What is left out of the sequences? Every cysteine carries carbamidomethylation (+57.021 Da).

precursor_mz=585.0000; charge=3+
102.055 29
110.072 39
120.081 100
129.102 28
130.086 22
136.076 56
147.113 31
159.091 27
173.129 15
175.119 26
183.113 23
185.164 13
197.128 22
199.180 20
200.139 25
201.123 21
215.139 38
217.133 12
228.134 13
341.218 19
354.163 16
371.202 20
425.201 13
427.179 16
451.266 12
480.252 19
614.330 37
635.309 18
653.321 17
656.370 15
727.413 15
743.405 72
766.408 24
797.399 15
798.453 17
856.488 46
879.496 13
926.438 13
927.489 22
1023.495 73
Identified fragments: 147.113 -> y1 +K; 371.202 -> y3 +HS; 656.370 -> y6 +SVV; 743.405 -> y7 +S; 856.488 -> y8 +I; 228.134 -> b2 +QV; 341.218 -> b3 +L; 129.102 -> y1-H2O; 130.086 -> y1-NH3; 653.321 -> b7-H2O; 766.408 -> b8-H2O; 879.496 -> b9-H2O; 200.139 -> a2; 110.072 -> Imm-H
Proposed sequence: QVLADGSLLISSVVHSK
Probability: 90%
Modifications: none
Chemical formula: C77H133N21O25
Intensity explained: 36%
Protein match: Neogenin (neo1a, A0A8M3AUL1)
Position in protein: 83-99
Organism: Danio rerio

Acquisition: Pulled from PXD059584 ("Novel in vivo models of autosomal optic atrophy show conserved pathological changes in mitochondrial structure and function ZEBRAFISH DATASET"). The sample is from Danio rerio. Protease: trypsin. What were the spectra measured on? Q Exactive. The peak lists were processed by MaxQuant, which moves fragments of known charge to their 1+ m/z.